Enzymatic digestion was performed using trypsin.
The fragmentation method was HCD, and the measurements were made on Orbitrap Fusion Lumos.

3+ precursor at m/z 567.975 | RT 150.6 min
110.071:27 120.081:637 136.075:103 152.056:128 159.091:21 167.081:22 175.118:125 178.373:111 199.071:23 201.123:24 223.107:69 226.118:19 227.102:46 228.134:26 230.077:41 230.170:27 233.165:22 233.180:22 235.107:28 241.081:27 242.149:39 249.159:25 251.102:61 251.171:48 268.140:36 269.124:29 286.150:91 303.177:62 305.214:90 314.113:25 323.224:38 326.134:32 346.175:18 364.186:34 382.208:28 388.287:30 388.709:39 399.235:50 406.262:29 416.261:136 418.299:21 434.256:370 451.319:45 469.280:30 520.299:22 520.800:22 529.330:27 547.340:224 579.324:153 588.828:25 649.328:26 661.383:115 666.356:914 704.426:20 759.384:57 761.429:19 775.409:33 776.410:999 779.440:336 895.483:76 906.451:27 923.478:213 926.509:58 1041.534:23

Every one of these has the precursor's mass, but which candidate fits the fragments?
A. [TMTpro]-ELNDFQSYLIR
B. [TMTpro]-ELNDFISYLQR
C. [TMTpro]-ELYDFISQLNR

B fits best. Matched b and y ion counts: 9 for A, 13 for B and 3 for C.

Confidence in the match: 99%
Fragment ions: {"175.118": "y1", "303.177": "y2", "416.261": "y3", "579.324": "y4", "666.356": "y5", "779.440": "y6", "926.509": "y7", "1041.534": "y8", "434.256": "b1", "547.340": "b2", "661.383": "b3", "776.410": "b4", "923.478": "b5", "286.150": "y2-NH3", "399.235": "y3-NH3", "649.328": "y5-NH3", "761.429": "y6-H2O", "529.330": "b2-H2O", "759.384": "b4-NH3", "906.451": "b5-NH3", "406.262": "a1", "895.483": "a5", "201.123": "int IS", "223.107": "int SY-CO", "228.134": "int LN", "230.077": "int ND", "242.149": "int LQ", "251.102": "int SY", "346.175": "int ISY-H2O", "364.186": "int ISY", "120.081": "Imm-F", "136.075": "Imm-Y", "305.214": "whole tag"}